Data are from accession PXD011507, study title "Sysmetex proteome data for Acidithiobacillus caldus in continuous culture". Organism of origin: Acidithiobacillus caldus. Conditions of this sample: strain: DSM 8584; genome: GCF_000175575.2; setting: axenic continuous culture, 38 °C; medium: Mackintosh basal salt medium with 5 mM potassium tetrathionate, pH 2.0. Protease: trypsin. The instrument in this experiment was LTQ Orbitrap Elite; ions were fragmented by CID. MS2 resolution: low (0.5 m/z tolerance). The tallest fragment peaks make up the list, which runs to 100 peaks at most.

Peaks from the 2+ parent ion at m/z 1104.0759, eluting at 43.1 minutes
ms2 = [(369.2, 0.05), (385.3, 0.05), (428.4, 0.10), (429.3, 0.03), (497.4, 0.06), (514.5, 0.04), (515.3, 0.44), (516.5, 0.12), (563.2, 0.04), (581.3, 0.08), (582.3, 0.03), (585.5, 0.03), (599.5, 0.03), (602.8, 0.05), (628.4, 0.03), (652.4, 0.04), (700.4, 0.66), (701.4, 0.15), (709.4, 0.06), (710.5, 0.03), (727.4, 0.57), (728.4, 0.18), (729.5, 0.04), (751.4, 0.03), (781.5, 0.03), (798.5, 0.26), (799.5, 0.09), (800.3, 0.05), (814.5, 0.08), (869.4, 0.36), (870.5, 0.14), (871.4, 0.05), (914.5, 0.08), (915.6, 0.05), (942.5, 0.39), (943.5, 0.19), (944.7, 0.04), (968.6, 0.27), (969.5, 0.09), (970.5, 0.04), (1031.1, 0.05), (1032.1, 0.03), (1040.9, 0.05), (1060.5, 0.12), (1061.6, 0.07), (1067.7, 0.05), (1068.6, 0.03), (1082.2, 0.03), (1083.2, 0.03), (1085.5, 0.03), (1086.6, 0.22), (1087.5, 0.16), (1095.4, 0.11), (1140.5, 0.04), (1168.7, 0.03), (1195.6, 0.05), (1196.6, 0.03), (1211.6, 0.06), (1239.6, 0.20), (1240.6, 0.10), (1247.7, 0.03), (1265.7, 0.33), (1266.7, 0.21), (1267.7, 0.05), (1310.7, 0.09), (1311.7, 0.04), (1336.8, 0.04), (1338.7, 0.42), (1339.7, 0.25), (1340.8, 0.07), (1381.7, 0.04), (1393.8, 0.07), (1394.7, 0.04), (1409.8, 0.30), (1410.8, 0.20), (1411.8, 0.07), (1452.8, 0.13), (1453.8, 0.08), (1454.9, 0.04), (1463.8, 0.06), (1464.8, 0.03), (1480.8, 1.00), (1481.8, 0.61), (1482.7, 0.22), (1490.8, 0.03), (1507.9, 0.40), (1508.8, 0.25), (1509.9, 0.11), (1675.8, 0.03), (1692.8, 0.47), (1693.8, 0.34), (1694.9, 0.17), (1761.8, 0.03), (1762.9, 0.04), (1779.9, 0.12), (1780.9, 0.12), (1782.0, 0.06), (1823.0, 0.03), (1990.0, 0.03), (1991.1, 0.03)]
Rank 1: IRDEADNGAPTVVAAPDSPLAK (confidence 99%)
PTMs: none
Calculated monoisotopic mass: 2206.1230 Da
Error: +6.5 ppm
Intensity explained: 78%
Backbone bonds with an ion: 14 of 21
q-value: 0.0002
Measured neutral mass: 2206.137 Da
Order taken from the database: I1-D3, E4-D6, P16-D17, P19-L20, A21-K22
Interpreted peaks:
385.3  b3+
428.4  y4+
429.3  y4+ iso1
515.3  y5+
516.5  y5+ iso1
700.4  b6+
701.4  b6+ iso1
709.4  y7-H2O+
710.5  y7-H2O+ iso1
727.4  y7+
728.4  y7+ iso1
781.5  y8-NH3+
798.5  y8+
799.5  y8+ iso1
814.5  b7+
869.4  y9+
870.5  y9+ iso1
871.4  b8+
914.5  a9+
942.5  b9+
943.5  b9+ iso1
968.6  y10+
1067.7  y11+
1068.6  y11+ iso1
1095.4  parent-H2O++
1140.5  b11+
1168.7  y12+
1211.6  a12+
1239.6  b12+
1240.6  b12+ iso1
1247.7  y13-H2O+
1265.7  y13+
1266.7  y13+ iso1
1310.7  a13+
1336.8  y14+
1338.7  b13+
1339.7  b13+ iso1
1381.7  a14+
1393.8  y15+
1394.7  y15+ iso1
1409.8  b14+
1410.8  b14+ iso1
1452.8  a15+
1463.8  b15-NH3+
1464.8  b15-NH3+ iso1
1480.8  b15+
1481.8  b15+ iso1
1490.8  y16-NH3+
1507.9  y16+
1508.8  y16+ iso1
1675.8  b17-NH3+
1692.8  b17+
1761.8  b18-H2O+
1762.9  b18-NH3+
1779.9  b18+
1780.9  b18+ iso1
1823.0  y19+
1990.0  b20+
1991.1  b20+ iso1